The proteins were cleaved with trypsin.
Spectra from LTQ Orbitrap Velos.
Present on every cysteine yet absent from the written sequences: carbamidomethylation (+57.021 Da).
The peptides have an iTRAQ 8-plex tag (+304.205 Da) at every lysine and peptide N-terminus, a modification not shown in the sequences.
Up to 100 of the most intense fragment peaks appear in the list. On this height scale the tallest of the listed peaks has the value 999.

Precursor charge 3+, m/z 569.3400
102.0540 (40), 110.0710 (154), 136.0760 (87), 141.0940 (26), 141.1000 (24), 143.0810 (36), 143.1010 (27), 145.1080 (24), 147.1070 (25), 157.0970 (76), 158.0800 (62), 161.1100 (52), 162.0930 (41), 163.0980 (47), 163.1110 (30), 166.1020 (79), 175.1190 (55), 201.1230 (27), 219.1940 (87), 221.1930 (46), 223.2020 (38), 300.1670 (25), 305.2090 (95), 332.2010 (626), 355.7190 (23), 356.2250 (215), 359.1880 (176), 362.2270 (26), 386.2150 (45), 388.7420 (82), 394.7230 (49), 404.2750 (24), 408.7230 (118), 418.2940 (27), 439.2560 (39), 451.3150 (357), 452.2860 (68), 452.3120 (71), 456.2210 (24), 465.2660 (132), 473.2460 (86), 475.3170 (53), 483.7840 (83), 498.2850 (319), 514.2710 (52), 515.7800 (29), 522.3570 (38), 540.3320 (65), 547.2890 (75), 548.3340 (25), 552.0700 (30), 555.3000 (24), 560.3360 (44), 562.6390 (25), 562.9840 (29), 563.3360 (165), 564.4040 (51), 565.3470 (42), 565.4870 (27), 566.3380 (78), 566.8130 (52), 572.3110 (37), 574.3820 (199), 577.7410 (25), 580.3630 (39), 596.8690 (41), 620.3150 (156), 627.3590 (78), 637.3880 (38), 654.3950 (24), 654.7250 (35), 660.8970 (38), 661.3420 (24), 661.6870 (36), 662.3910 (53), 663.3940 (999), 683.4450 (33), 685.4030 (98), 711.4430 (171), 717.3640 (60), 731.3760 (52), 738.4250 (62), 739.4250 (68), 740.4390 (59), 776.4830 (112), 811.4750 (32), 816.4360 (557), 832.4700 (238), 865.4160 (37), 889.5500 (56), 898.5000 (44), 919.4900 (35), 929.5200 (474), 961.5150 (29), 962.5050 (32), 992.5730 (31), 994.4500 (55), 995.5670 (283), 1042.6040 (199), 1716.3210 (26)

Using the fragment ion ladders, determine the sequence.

In neutral form, the 3+ precursor at m/z 569.3400 has a mass of 1704.998 Da.

The y series goes from the C-terminus, and its starting value is water plus a proton (19.018):
y1 175.1190: +156.1012 = R
y3 386.2150: +211.0960 = maybe N + P; order not shown
y4 514.2710: +128.0560 = Q
y5 627.3590: +113.0880 = L/I
y6 740.4390: +113.0800 = L/I
y7 811.4750: +71.0360 = A
y8 898.5000: +87.0250 = S
y9 995.5670: +97.0670 = P
Last y ion to whole peptide (MH+): 710.44 = an unassigned stretch

b series from the N-terminal end, starting value H+ (1.007):
b1 362.2270: +361.2197 = G with the terminal +304.21
b2 475.3170: +113.0900 = L/I
b3 574.3820: +99.0650 = V
b4 711.4430: +137.0610 = H

The steps fix GLVHPSALLQ<211.0960>R, where a mass stands for residues that they leave open. I and L are not distinguished.

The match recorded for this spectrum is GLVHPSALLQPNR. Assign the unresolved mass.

- PN: calculated 211.096, observed 211.0960
Total: 1704.994 Da calculated, 1704.998 Da from the precursor.

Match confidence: 99%
Labelled peaks:
  175.12 y1
  386.22 y3
  514.27 y4
  627.36 y5
  740.44 y6
  811.48 y7
  898.50 y8
  995.57 y9
  498.29 y9++
  566.81 y10++
  362.23 b1
  475.32 b2
  574.38 b3
  711.44 b4
  356.23 b4++
  483.78 b7++
  540.33 b8++
  596.87 b9++
  660.90 b10++
  439.26 b6-H2O++
  683.45 a4
  563.34 precursor-H2O+++
  452.29 int. LLQP
  110.07 imm(H)
  305.21 whole tag